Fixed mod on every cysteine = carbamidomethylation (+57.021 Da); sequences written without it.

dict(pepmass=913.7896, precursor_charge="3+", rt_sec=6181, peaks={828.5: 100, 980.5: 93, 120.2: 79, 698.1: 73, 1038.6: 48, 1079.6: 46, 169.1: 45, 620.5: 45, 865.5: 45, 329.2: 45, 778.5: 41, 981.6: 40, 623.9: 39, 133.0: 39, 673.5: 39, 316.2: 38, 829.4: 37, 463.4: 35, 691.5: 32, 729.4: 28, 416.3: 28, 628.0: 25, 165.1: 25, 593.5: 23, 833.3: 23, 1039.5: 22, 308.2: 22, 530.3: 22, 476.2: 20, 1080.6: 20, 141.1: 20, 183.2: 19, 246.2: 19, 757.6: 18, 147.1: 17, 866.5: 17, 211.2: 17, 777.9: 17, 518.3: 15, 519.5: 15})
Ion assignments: 120.2 imm F | 147.1 y1 | 246.2 y2 | 416.3 y4 | 463.4 b8++ | 593.5 b10++ | 620.5 y6 | 673.5 y7-H2O or b11++ | 691.5 y7 | 698.1 y14++ | 729.4 b6 | 757.6 b13++ | 777.9 y15++ | 778.5 y8 | 828.5 b7 | 829.4 b7 M+1 | 865.5 y9 | 866.5 y9 M+1 | 980.5 y10 | 1038.6 b9 | 1039.5 b9 M+1 | 1079.6 y11 | 1080.6 y11 M+1
Rank 1: LAYEHDVPIFCPAFVDSSAGFGLVK (99%)
Modifications: only the fixed ones
Molecular formula: C128H187N29O36S
Theoretical neutral mass: 2738.3414 Da
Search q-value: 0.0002
Precursor neutral mass: 2738.347 Da
Order taken from the database: L1-D6, P12-A13, G20-F21, G22-L23

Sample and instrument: Species in the dataset: Rhizobium sp. Leaf68 and Sphingomonas sp. Leaf257. The protease used was trypsin. Instrument: Orbitrap Fusion, HCD. The fragment scans are low resolution (about ±0.5 m/z).